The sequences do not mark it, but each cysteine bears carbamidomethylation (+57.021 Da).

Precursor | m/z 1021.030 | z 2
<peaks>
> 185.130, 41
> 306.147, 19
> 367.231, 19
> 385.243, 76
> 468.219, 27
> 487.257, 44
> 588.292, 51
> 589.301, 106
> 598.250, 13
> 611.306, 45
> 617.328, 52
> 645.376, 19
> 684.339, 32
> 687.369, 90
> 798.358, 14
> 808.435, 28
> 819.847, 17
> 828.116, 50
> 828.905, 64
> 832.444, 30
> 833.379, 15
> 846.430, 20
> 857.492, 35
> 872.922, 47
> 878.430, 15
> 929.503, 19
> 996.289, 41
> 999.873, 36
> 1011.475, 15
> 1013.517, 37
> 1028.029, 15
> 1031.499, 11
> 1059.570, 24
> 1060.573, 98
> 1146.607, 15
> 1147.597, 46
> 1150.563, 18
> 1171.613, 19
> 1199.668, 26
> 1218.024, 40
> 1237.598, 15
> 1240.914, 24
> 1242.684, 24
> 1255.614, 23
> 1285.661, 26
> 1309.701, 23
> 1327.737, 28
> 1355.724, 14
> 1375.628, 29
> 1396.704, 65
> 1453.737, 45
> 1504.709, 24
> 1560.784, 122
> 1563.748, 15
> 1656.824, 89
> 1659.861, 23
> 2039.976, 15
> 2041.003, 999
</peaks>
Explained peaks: 487.26 = y4; 588.29 = y5; 687.37 = y6; 1059.57 = y10; 1146.61 = y11; 1396.70 = y13; 1656.82 = y15; 828.91 = y15^2; 185.13 = b2; 385.24 = b4; 1255.61 = b12; 1453.74 = b14; 367.23 = b4-H2O; 1237.60 = b12-H2O; 598.25 = int PYSYS
Peptide: ALLSPYSYSTTAVVTNPKE
Confidence in the match: 0.99
Modified residues: none
Calculated monoisotopic mass: 2040.0415 Da
Backbone bonds with an ion: 9 of 18
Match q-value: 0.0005
Source protein: Transthyretin (TTR, P02766)
Residues: 129-147
Taxon: Homo sapiens
Precursor neutral mass: 2040.045 Da
Cleavage: one end was not made by the enzyme
Residues the ladder does not order: A1-L2, L3-S4, P5-Y6, S7-Y8, T10-A12, N16-E19

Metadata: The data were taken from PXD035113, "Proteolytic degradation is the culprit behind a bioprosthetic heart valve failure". The sample analysed here came from Homo sapiens. Digestion protease: trypsin. Spectrometer: maXis.